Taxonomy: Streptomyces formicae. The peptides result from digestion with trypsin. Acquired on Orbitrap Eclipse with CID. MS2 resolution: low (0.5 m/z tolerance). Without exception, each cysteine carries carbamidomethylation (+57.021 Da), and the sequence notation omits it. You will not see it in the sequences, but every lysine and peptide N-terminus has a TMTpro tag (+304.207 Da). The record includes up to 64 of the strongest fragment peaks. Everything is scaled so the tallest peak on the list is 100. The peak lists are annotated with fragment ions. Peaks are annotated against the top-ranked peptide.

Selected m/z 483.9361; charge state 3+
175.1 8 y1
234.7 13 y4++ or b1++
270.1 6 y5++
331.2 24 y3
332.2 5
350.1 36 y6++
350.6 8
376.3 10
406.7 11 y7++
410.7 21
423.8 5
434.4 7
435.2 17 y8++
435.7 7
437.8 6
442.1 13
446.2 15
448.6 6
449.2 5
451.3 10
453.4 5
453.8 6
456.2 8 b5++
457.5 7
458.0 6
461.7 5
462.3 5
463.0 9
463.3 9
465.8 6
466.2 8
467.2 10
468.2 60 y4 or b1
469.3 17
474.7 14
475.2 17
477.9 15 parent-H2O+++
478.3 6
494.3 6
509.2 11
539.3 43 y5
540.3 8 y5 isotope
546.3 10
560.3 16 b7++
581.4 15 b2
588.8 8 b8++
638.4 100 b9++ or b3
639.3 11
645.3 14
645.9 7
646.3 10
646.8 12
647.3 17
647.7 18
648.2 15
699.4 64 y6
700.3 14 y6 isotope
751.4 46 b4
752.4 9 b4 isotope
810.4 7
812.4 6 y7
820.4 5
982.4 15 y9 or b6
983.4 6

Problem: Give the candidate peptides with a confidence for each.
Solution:
1. YLGICAHGVR	99%

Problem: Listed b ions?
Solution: b2, b4, b5, b7 and b8.

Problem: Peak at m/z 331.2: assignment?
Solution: Peak at m/z 331.2, assigned y3: the last 3 residues (GVR), charge 1+.